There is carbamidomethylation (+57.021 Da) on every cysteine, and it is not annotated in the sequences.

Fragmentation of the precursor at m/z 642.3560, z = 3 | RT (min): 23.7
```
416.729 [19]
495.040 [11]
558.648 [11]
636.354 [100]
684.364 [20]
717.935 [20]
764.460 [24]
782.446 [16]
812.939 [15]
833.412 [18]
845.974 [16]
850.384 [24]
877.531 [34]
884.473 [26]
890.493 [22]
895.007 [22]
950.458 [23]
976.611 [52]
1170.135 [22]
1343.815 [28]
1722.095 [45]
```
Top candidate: HPQEGPFGVVINRPLHK - 0.90
Molecular formula: C88H137N27O22
Calculated mass: 1924.0431 Da
Precursor error: +1.6 ppm
Share of listed intensity explained: 47%
Precursor neutral mass: 1924.046 Da
Residues whose order the peaks leave open: H1-P2, Q3-G8, N12-K17
Assigned peaks:
636.35 prec-H2O 3+
976.61 y_8
877.53 y_7
850.38 b_8
764.46 y_6
845.97 y_15 2+
812.94 b_15-NH3 2+

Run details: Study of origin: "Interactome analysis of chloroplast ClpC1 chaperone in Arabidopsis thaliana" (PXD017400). Sample source (organism): Arabidopsis thaliana. Conditions of this sample: material: rosette leaf, StrepTactin affinity eluate. Protein digestion was performed with trypsin. Measured on Q Exactive.